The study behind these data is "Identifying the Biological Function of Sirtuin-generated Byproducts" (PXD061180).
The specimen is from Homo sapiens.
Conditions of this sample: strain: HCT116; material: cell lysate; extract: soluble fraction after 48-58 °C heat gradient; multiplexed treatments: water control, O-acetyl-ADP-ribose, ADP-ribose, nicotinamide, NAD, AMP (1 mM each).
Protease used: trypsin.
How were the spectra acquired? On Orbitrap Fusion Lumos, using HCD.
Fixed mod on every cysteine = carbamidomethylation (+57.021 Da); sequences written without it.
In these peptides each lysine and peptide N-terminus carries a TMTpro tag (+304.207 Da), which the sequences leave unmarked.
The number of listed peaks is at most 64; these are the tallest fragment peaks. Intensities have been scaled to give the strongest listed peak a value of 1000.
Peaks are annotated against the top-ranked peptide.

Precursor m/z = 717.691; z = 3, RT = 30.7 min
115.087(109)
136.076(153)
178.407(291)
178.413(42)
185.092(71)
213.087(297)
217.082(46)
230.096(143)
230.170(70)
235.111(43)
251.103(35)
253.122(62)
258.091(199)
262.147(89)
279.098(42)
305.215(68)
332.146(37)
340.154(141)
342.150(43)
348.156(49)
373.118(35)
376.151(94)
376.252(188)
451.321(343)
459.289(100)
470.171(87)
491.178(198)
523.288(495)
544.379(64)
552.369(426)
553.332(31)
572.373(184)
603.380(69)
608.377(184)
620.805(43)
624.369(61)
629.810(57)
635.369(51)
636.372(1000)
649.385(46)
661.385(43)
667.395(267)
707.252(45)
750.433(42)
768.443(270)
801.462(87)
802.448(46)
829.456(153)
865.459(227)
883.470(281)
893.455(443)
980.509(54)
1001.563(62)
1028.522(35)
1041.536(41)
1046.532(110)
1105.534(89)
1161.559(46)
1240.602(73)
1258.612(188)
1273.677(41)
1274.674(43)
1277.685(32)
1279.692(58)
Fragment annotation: Y immonium (136.08), internal PD-CO (185.09), internal PD (213.09), internal DT (217.08), internal PC-CO (230.10), internal DY-CO (251.10), internal PC (258.09), internal DY (279.10), cleaved tag (305.22), internal CPD (373.12), internal PDY (376.15), b1 (376.25), y1 (451.32), b2-CH4SO (459.29), internal PCPD (470.17), internal PDYD (491.18), b2 (523.29), y2 (552.37), b3-CH4SO (572.37), a3 (608.38), y8-H2O²⁺ (620.81), y8²⁺ (629.81), b3 (636.37), y3-H2O (649.39), y3 (667.40), internal PDYDTD (707.25), y4-H2O (750.43), y4 (768.44), b5-CH4SO (829.46), y5-H2O (865.46), y5 (883.47), b5 (893.46), y6-H2O (1028.52), b7-CH4SO (1041.54), y6 (1046.53), b7 (1105.53), y7 (1161.56), y8-H2O (1240.60), y8 (1258.61)
Match: AM[+15.9949]LPCPDYDTDTK
Confidence: 0.99
Chemical formula: C80[13C]14H149N17[15N]4O31S2
Theoretical neutral mass: 2150.0521 Da
Share of listed intensity explained: 80%
Bond coverage: 11 of 12
Protein match: Activating signal cointegrator 1 complex subunit 3 (ASCC3, Q8N3C0)
Species: Homo sapiens
Observed mass: 2150.051 Da
Order taken from the database: P4-C5